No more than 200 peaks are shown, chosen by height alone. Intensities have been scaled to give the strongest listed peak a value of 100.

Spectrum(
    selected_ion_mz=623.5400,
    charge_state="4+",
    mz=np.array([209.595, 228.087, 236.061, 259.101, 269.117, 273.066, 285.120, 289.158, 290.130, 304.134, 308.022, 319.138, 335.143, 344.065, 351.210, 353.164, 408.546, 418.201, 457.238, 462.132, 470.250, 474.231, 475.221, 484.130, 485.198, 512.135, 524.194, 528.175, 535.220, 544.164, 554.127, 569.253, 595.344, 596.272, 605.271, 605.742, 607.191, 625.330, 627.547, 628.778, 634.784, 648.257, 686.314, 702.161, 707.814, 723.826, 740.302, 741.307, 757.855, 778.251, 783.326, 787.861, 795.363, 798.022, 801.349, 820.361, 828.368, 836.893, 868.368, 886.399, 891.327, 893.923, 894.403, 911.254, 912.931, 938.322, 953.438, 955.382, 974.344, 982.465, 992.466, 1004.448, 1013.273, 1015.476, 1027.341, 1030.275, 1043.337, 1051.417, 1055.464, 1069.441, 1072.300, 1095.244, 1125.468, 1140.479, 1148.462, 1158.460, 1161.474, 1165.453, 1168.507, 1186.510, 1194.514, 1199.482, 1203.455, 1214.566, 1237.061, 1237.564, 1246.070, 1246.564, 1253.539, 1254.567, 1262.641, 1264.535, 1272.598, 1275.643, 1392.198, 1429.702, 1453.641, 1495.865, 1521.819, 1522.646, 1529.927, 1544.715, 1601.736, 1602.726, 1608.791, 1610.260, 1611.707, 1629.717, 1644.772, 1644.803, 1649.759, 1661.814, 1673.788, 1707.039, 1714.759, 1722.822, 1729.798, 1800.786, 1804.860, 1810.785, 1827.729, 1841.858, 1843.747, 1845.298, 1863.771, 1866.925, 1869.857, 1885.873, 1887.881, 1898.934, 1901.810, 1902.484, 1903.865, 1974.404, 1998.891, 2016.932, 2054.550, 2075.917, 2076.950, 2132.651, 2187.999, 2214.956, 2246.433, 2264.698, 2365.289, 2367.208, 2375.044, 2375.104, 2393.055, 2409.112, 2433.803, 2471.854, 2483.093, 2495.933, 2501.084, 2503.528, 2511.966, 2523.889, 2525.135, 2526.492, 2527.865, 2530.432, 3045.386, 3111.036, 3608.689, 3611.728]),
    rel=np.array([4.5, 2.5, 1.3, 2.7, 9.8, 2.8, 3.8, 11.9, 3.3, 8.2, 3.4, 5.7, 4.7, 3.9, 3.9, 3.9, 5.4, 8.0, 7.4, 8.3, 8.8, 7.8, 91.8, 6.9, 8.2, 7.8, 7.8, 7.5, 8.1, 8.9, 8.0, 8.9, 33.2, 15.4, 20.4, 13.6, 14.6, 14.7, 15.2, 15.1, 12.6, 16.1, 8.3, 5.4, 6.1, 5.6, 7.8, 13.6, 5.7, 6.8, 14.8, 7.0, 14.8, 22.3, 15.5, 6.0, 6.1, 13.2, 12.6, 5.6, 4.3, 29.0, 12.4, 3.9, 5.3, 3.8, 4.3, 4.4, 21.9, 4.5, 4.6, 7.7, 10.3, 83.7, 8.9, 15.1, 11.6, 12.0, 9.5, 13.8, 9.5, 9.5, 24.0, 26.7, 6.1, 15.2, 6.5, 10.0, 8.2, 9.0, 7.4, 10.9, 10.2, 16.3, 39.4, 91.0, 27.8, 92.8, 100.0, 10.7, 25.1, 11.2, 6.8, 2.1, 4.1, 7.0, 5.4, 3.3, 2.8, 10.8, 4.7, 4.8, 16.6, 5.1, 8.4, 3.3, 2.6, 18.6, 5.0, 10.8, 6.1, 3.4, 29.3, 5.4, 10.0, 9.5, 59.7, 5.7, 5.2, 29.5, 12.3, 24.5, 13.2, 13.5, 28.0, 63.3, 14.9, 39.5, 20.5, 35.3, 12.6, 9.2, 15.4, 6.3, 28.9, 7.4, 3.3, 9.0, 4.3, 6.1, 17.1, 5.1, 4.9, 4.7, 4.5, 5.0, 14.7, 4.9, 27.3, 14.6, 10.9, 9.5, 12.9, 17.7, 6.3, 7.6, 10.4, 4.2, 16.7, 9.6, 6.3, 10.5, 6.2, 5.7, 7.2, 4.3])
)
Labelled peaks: 289.158 y3 +GGR, 418.201 y4 +E, 475.221 y5 +G, 353.164 y7 2+ +TE, 828.368 y17 2+, 2187.999 y23, 798.022 y25 3+ +GM[Oxidation], 304.134 b3 +VGM[Oxidation], 569.253 b6 +AGH, 1429.702 b14, 1544.715 b15 +D, 1601.736 b16 +G, 836.893 b17 2+ +A, 1729.798 b18 +G, 893.923 b19 2+ +G, 596.272 b19 3+, 1887.881 b20 +T, 2016.932 b21 +E, 801.349 y9-H2O, 953.438 y20-NH3 2+, 2375.044 y25-NH3, 1722.822 b19-CH4SO, 1869.857 b20-H2O, 1998.891 b21-H2O, 1246.070 prec 2+, 1602.726 b16 isotope
Best candidate: VGM[Oxidation]AGHPGLSQHLQDGAGGTEGEGGR - favoured

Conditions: Source species: Mus musculus. The proteins underwent trypsin digestion. These spectra were measured on timsTOF Pro 2. Charge deconvolution was applied to those fragments whose charge was readable.